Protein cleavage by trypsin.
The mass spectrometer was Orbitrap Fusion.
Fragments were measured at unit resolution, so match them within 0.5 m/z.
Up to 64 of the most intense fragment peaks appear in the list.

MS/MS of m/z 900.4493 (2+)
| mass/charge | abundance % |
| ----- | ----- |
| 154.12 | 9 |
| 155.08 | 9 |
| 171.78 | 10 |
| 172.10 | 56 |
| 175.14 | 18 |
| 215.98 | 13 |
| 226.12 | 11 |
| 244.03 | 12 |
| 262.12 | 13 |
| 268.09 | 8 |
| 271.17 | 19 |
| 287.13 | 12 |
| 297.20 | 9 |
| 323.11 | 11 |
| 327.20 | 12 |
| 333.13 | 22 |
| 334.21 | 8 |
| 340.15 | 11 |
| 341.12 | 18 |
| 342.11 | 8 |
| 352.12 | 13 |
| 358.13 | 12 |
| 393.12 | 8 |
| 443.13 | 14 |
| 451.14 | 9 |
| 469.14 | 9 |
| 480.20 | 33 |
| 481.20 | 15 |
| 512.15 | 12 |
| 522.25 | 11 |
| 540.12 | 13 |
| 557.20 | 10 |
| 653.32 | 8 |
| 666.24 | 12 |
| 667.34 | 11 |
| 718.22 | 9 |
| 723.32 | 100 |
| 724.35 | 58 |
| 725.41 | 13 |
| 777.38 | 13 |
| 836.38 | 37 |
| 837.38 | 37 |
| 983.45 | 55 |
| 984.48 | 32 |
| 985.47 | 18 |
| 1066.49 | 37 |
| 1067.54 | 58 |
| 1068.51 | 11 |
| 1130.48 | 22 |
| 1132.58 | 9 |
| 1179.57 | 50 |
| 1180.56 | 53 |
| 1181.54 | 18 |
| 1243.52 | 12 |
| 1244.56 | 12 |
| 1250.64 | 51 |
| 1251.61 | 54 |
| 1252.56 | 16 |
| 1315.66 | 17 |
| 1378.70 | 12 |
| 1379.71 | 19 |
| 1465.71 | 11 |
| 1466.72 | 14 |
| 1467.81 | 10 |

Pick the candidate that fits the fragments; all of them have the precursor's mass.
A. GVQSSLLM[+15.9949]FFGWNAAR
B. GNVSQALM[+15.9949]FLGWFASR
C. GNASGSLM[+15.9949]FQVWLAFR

GNVSQALM[+15.9949]FLGWFASR, listed as B.

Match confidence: 0.99
Peak identities: {"154.12": "b2-H2O+", "155.08": "b2-NH3+", "172.10": "b2+", "175.14": "y1+", "262.12": "y2+", "271.17": "b3+", "333.13": "y3+", "340.15": "b4-H2O+", "341.12": "b4-NH3+", "358.13": "b4+", "469.14": "b5-NH3+", "480.20": "y4+", "540.12": "b6-NH3+", "557.20": "b6+", "653.32": "b7-NH3+", "666.24": "y5+", "723.32": "y6+", "724.35": "y6+ 13C", "836.38": "y7+", "983.45": "y8+", "984.48": "y8+ 13C", "1130.48": "y9+", "1243.52": "y10+"}